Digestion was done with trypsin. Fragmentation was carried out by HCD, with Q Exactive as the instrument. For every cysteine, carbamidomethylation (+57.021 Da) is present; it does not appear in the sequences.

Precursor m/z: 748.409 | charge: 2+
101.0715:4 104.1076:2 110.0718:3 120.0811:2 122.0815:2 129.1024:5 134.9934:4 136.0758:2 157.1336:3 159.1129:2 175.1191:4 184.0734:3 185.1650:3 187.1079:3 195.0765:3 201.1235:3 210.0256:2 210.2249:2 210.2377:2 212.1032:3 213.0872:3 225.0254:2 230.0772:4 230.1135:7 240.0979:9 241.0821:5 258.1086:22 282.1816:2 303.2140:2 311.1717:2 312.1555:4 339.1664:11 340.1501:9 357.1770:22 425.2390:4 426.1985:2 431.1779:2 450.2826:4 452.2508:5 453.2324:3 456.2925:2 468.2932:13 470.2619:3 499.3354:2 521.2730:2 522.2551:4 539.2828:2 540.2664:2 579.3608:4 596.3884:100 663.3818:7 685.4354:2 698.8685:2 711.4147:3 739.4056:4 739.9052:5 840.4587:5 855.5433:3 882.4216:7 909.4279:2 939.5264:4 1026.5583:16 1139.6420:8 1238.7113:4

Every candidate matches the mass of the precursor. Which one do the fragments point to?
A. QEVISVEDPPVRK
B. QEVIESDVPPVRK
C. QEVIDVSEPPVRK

The answer is A, QEVISVEDPPVRK.

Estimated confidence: confident, 99%
Peaks accounted for: [(303.2140, "y(2) +RK"), (499.3354, "y(4) +PV"), (596.3884, "y(5) +P"), (711.4147, "y(6) +D"), (840.4587, "y(7) +E"), (939.5264, "y(8) +V"), (1026.5583, "y(9) +S"), (1139.6420, "y(10) +I"), (1238.7113, "y(11) +V"), (258.1086, "b(2) +QE"), (357.1770, "b(3) +V"), (470.2619, "b(4) +I"), (129.1024, "y(1)-H2O"), (579.3608, "y(5)-NH3"), (240.0979, "b(2)-H2O"), (241.0821, "b(2)-NH3"), (339.1664, "b(3)-H2O"), (340.1501, "b(3)-NH3"), (452.2508, "b(4)-H2O"), (453.2324, "b(4)-NH3"), (539.2828, "b(5)-H2O"), (540.2664, "b(5)-NH3"), (882.4216, "b(8)-H2O"), (101.0715, "a(1)"), (230.1135, "a(2)"), (739.4056, "p-H2O(2+)"), (159.1129, "SV-CO internal"), (187.1079, "SV internal"), (201.1235, "IS internal"), (213.0872, "DP internal"), (431.1779, "SVED internal"), (450.2826, "PPVR internal"), (739.9052, "p-H2O(2+)+i")]